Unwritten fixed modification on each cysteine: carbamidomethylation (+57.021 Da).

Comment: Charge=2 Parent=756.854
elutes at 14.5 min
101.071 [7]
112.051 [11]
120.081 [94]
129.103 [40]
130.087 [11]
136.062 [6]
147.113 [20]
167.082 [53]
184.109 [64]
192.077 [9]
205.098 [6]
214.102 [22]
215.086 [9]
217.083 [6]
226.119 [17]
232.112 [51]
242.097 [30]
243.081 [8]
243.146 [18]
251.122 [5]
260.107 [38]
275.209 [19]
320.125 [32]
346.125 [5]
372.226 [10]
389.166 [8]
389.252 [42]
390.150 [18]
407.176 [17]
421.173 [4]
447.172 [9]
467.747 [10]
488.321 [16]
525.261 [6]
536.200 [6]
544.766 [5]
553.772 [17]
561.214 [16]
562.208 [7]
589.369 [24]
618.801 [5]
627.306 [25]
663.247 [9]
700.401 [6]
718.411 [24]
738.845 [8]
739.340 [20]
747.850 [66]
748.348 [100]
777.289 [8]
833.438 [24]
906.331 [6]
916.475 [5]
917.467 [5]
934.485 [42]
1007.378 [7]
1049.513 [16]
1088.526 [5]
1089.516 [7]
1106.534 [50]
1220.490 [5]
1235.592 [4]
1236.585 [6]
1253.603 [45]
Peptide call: QMFGDTDETVNKK, high, 99%
Molecular formula: C63H101N17O24S; Bonds covered: 11 of 12; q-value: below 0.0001; Neutral mass: 1511.693 Da; Order not shown by the fragments: Q1-M2
Peak labels: 147.113 y1 | 275.209 y2 | 389.252 y3 | 488.321 y4 | 589.369 y5 | 718.411 y6 | 833.438 y7 | 934.485 y8 | 467.747 y8++ | 1049.513 y9 | 525.261 y9++ | 1106.534 y10 | 553.772 y10++ | 1253.603 y11 | 627.306 y11++ | 260.107 b2 | 407.176 b3 | 129.103 y1-H2O | 130.087 y1-NH3 | 372.226 y3-NH3 | 700.401 y6-H2O | 916.475 y8-H2O | 917.467 y8-NH3 | 1088.526 y10-H2O | 1089.516 y10-NH3 | 544.766 y10-H2O++ | 1235.592 y11-H2O | 1236.585 y11-NH3 | 242.097 b2-H2O | 243.081 b2-NH3 | 389.166 b3-H2O | 390.150 b3-NH3 | 447.172 b4-NH3 | 561.214 b5-H2O | 663.247 b6-NH3 | 777.289 b7-H2O | 906.331 b8-H2O | 1007.378 b9-H2O | 1220.490 b11-H2O | 101.071 a1 | 232.112 a2 | 747.850 precursor-H2O++ | 748.348 precursor-NH3++ | 205.098 internal FG | 217.083 internal DT | 243.146 internal NK | 320.125 internal FGD | 346.125 internal TDE | 421.173 internal FGDT | 120.081 immonium F

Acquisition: Sample details: organism: mouse cecal microbiota; treatment: 100% U-13C glucose labelling; medium: deoxygenated M9 medium with 0.3 g/L sodium thioglycolate; setting: anaerobic incubation. The enzyme used for digestion was trypsin. Spectra were acquired by HCD fragmentation; the instrument was Orbitrap Fusion Lumos.